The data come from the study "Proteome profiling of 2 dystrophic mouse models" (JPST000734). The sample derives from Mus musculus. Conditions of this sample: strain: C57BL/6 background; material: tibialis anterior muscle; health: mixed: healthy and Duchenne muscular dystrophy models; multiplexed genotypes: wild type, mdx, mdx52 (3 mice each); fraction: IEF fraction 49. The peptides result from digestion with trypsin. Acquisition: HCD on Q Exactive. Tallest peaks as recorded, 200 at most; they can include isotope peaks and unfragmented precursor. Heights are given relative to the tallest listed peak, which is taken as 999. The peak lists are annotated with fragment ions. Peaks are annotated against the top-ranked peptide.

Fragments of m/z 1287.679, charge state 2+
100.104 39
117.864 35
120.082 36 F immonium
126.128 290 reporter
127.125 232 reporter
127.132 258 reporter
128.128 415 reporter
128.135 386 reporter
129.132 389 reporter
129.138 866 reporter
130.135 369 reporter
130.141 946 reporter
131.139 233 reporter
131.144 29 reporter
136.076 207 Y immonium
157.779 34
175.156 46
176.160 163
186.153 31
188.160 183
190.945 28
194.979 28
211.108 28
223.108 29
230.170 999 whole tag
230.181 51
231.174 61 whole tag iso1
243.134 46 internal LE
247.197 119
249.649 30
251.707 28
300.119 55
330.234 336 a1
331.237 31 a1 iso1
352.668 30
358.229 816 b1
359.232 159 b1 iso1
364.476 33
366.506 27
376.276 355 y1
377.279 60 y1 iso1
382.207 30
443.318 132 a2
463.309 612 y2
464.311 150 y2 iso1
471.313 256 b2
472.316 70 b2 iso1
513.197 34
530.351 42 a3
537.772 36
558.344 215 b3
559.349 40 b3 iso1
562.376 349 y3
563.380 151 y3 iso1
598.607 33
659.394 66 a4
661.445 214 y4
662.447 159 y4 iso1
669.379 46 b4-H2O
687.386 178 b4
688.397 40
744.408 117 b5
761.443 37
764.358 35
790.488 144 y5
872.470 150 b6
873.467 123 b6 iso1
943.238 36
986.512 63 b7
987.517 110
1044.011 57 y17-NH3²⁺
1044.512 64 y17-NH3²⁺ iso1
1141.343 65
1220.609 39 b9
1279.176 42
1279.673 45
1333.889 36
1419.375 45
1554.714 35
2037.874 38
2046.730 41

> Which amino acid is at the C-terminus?
It is lysine (K).

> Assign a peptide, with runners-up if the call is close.
(+229.16)-QLSEGQNSFSNSYLEVVSK(+229.16)
Estimated confidence: 99%

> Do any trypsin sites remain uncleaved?
None present.